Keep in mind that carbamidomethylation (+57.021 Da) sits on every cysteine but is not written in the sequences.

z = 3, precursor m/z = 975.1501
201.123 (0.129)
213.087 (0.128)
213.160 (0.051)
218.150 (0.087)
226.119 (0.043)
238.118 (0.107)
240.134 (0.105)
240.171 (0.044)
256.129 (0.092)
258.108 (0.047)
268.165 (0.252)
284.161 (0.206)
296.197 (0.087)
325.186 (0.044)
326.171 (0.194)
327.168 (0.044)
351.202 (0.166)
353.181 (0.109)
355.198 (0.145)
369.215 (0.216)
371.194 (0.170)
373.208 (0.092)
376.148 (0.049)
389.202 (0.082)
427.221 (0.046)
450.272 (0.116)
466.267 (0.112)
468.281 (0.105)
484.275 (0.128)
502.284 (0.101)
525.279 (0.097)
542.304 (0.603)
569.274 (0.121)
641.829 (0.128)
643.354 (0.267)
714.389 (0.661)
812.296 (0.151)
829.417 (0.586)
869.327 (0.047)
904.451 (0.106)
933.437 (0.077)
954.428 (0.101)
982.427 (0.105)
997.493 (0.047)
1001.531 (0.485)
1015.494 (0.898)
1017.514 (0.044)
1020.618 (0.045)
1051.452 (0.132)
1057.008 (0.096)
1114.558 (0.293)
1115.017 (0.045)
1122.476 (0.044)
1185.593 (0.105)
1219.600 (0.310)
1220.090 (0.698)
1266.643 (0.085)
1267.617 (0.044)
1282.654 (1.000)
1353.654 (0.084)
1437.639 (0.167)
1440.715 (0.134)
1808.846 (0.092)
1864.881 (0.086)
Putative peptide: IATTVPLDTFGPWEEAGHPPEAEFIAK (90%)
PTMs: none; Molecular formula: C136H199N31O41; Error: -5.3 ppm; Explained intensity: 24%; Cleavages seen: 7 of 26; Organism: Phaeocystis antarctica; Order not fixed by the main ion series: I1-V5, P6-D8, T9-F10, P12-E15, A16-H18, P19-I25, A26-K27
What each peak is: 1001.531 y_9 | 1219.600 y_22(2+) | 1114.558 b_21-H2O(2+) | 268.165 b_3-H2O | 369.215 b_4-H2O | 326.171 PLD internal | 201.123 y_2-NH3 | 904.451 y_16(2+) | 468.281 b_5-H2O | 1057.008 y_19(2+) | 373.208 ATTV internal | 218.150 y_2 | 1864.881 y_17 | 1266.643 y_12 | 1353.654 b_25(2+) | 258.108 EAG internal | 997.493 y_18-H2O(2+) | 427.221 PLDT internal

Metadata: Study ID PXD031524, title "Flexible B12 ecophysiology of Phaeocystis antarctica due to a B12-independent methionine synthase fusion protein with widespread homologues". Source species: Phaeocystis antarctica. Protein digestion was performed with trypsin. Spectrometer: Q Exactive.